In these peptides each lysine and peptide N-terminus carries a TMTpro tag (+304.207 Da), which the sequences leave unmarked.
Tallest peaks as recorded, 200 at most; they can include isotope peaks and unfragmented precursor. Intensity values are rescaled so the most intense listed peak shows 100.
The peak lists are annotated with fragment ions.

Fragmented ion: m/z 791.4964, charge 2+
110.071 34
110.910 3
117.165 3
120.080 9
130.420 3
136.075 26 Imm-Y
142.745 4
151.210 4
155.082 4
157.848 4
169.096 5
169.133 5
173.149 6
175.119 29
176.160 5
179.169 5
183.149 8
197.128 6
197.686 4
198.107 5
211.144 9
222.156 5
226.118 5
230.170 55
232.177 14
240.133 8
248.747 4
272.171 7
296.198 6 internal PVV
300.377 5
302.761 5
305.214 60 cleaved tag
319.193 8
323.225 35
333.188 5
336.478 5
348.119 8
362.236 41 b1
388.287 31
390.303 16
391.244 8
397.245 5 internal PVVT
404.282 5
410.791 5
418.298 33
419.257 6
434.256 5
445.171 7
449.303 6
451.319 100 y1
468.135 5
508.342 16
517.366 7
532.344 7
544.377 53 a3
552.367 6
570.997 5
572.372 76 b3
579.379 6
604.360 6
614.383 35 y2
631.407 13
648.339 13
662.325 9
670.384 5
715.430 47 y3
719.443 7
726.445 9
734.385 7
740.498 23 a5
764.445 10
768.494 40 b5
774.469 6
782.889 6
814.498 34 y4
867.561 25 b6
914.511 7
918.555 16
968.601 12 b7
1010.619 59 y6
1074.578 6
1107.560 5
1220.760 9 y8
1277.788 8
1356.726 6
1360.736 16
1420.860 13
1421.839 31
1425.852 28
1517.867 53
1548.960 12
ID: GPLPVVTYK
Certainty: 99%
Other contenders: -
Mods: only the fixed ones
Precursor error: -0.3 ppm
Backbone bonds with an ion: 6 of 8
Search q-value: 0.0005
Source protein: Oxygen-regulated protein 1 (Rp1, A0A140LHJ6)
Position in protein: 1243-1251
Observed mass: 1580.978 Da

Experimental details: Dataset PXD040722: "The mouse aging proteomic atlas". The sample comes from Mus musculus. Sample conditions: strain: C57BL/6J; genotype: wild type; mixed in run: ages 6, 15, 24 and 30 months. Enzyme used for proteolysis: trypsin. Which instrument? Orbitrap Fusion Lumos.